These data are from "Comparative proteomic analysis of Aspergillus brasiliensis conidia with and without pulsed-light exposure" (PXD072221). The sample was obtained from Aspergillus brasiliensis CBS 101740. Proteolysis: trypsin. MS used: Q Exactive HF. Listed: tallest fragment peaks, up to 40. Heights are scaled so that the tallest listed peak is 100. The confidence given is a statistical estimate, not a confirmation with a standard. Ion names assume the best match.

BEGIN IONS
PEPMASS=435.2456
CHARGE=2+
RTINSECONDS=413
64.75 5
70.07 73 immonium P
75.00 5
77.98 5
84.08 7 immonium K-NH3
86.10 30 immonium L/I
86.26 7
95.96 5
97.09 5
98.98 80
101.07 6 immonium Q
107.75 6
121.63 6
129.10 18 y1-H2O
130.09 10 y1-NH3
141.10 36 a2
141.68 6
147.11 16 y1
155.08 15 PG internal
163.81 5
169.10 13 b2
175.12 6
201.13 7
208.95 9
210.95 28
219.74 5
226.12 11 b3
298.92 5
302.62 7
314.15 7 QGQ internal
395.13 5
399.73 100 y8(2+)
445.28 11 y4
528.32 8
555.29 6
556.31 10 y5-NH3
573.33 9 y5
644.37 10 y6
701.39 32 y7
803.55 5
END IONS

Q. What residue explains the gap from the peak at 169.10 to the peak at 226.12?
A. For a gap of 57.02, the match is glycine (G), with residue mass 57.02.

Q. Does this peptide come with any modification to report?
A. No modifications to list.

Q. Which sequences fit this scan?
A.
1. APGAQGQLK, 0.99